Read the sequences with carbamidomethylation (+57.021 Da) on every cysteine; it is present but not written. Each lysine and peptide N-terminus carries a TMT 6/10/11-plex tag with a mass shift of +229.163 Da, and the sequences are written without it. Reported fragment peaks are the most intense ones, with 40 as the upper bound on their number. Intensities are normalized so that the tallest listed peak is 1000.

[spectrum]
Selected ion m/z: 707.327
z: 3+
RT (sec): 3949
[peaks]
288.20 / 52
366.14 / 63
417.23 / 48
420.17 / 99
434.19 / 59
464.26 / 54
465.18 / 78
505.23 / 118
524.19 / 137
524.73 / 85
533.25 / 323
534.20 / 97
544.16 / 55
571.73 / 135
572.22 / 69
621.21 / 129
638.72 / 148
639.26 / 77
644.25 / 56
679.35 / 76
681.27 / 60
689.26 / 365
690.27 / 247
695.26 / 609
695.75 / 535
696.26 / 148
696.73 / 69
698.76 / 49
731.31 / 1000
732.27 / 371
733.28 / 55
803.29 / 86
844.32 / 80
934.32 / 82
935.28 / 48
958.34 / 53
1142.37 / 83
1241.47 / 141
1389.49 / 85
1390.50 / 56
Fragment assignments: y4 434.19, y5 505.23, y7 731.31, y7(2+) 366.14, y8 844.32, y9 958.34, b5 803.29, b6 934.32, b7(2+) 524.19, b9(2+) 638.72, b10 1389.49, b10(2+) 695.26, y4-17 417.23, y7 iso1 732.27, b6 iso1 935.28, b10 iso1 1390.50
Leading candidate: ADEEEMLDNLPEAGDSR (probable, 90%)
Theoretical neutral mass: 2118.9578 Da; Intensity explained: 49%; Bonds covered: 8 of 16; Stretches of unproven order: A1-E5, P11-E12, G14-R17

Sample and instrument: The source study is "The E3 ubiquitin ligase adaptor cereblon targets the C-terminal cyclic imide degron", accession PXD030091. Species listed for the study: Homo sapiens and Bos taurus. Conditions of this sample: strain: HEK293T; material: cells. enzyme=trypsin. MS instrument: Orbitrap Fusion Lumos | fragmentation: CID. Fragment tolerance: 0.5 m/z.